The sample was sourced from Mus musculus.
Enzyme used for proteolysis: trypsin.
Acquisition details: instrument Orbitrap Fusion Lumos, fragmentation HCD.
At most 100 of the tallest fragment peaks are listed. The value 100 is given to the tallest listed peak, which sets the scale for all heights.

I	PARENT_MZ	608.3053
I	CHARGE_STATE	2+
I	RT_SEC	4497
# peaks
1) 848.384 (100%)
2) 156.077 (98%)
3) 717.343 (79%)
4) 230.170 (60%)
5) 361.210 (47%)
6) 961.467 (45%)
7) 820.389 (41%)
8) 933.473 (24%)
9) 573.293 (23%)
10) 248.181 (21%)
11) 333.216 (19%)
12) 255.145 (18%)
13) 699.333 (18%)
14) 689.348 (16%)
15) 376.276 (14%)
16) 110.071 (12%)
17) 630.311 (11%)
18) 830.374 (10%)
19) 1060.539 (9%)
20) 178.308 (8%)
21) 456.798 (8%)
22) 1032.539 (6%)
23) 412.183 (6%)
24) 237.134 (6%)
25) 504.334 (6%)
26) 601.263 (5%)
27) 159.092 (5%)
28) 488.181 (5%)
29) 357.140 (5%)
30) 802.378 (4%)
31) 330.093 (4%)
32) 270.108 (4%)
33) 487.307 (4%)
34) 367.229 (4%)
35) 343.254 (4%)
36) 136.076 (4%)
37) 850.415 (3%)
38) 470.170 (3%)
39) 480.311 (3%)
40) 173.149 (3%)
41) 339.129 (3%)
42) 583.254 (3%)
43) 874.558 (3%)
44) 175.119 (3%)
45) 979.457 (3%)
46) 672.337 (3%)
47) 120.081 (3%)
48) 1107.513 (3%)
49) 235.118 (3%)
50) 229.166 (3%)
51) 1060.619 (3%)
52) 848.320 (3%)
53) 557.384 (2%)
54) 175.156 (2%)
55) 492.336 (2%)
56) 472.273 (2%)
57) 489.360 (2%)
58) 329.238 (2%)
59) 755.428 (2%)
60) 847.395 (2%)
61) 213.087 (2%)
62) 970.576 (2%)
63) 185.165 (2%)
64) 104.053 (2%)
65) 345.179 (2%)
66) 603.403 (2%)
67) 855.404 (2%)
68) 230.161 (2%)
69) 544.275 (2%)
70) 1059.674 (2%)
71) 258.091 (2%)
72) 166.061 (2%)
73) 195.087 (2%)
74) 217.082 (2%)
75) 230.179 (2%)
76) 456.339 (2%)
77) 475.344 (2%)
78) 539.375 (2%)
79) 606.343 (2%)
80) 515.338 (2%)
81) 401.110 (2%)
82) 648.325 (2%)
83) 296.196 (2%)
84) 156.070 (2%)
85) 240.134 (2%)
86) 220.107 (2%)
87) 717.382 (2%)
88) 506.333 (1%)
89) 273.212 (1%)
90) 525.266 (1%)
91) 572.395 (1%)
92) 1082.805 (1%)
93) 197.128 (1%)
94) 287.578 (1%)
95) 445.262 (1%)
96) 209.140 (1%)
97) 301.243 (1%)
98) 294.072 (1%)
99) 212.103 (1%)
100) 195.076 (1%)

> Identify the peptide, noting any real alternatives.
[+229.1629]-MPDGSMLVH
Chance of being right: 99%

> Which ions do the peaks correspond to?
y1	156.08
y2	255.15
y8	855.40
b1	361.21
b3	573.29
b4	630.31
b5	717.34
b6	848.38
b7	961.47
b8	1060.54
y2-H2O	237.13
b5-H2O	699.33
b6-H2O	830.37
a1	333.22
a5	689.35
a6	820.39
a7	933.47
a8	1032.54
internal-PD	213.09
internal-PDG	270.11
internal-PDGS	357.14
internal-PDGSM	488.18
internal-PDGSML	601.26
imm. M	104.05
imm. H	110.07
intact tag	230.17

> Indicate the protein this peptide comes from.
Mucin-2 (Fcgbp, E9Q9C6), residues 2511 to 2519 (shared; other genes: 1).

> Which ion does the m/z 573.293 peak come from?
The ion b3 accounts for m/z 573.293: the first 3 residues (MPD), charge 1+.

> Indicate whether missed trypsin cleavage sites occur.
The peptide contains none.